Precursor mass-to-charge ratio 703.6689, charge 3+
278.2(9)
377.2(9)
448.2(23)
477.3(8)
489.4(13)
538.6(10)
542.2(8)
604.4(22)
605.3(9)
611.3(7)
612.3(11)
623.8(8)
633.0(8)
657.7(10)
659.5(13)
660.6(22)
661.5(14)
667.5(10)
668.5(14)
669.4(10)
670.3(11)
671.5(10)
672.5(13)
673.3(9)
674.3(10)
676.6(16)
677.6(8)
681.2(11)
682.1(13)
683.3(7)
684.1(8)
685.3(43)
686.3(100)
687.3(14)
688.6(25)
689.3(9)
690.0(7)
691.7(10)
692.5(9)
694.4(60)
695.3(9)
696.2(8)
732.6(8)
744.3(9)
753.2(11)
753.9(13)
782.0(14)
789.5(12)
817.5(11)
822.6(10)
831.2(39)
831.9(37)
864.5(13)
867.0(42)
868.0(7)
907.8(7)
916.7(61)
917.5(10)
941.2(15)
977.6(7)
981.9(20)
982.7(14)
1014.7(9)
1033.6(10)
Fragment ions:
- 278.2: y(2)
- 377.2: y(3)
- 448.2: y(4)
- 489.4: b(9)^2
- 604.4: y(6)
- 605.3: y(6) isotope
- 689.3: b(13)^2
- 732.6: y(7)
- 782.0: b(15)^2
- 789.5: y(8)
- 831.2: b(16)^2
- 864.5: b(8)
- 867.0: b(17)^2
- 916.7: b(18)^2
- 977.6: b(9)
- 981.9: b(19)^2
- 1033.6: y(10)
Peptide call: HN[+0.9840]GEPAQEIVDEGQGVAVMK (0.85); alternatively HNGEPAQ[+0.9840]EIVDEGQGVAVMK (0.05)
The site of the modification is ambiguous.
Modified residues: deamidation on N2
Monoisotopic mass: 2107.9844 Da
Precursor error: +0.2 ppm
Share of listed intensity explained: 31%
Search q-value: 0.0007
Protein's organism: Haloferax volcanii
Neutral mass: 2107.985 Da
Residues the ladder does not order: H1-E8, D11-E12

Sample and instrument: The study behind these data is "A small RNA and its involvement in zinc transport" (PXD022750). Sample origin: Haloferax volcanii. Conditions of this sample: strain: H66; genotype: wild type; material: cells; extract: cytosolic fraction; medium: Hv-Ca medium with uracil; time: exponential phase (OD650 0.6-0.74). Digestion: trypsin. Instrument used: LTQ Orbitrap Velos. Fragmentation used: CID. The fragment scans are low resolution (about ±0.5 m/z).